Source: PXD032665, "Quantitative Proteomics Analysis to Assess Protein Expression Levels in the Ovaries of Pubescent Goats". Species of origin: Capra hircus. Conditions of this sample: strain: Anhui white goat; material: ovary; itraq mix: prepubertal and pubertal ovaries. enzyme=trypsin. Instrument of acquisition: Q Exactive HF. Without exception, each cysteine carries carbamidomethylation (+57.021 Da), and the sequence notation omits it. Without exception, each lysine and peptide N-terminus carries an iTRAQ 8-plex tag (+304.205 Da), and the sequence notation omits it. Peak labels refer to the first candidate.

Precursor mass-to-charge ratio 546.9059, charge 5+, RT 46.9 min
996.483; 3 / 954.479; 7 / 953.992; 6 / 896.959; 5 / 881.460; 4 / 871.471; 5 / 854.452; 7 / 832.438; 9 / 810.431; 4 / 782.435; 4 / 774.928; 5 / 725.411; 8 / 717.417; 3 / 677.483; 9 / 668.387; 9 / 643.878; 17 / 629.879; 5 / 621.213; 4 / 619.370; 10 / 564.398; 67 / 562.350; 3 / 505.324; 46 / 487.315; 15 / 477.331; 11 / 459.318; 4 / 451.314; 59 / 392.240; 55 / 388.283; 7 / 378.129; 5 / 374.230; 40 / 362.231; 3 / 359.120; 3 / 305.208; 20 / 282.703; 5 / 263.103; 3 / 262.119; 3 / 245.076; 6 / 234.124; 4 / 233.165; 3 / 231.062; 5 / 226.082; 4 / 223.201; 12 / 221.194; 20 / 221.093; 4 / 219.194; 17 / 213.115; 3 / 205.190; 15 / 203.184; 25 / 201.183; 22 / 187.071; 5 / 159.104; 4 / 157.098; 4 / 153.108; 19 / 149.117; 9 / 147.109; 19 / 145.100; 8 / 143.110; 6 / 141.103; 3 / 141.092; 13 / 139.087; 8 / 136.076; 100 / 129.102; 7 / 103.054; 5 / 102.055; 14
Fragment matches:
451.314 y1 +K
564.398 y2 +L
282.703 y2²⁺
677.483 y3 +I
392.240 b1 +S
505.324 b2 +I
668.387 b3 +Y
725.411 b4 +G
854.452 b5 +E
643.878 b6²⁺ +K
717.417 b7²⁺ +F
774.928 b8²⁺ +D
832.438 b9²⁺ +D
896.959 b10²⁺ +E
953.992 b11²⁺ +N
487.315 b2-H2O
477.331 a2
187.071 internal GE
221.093 internal YG
234.124 internal NF-CO
245.076 internal DE
262.119 internal NF
263.103 internal FD
359.120 internal DEN
378.129 internal FDD
562.350 internal EK
619.370 internal GEK
782.435 internal YGEK
810.431 internal KFDD
102.055 E immonium
136.076 Y immonium
305.208 whole tag
Suggested sequence: SIYGEKFDDENFILK (99%)
Mods: only the fixed ones | Formula: C105[13C]21H196N27[15N]3O36 | Calculated monoisotopic mass: 2729.5044 Da | Observed mass: 2729.493 Da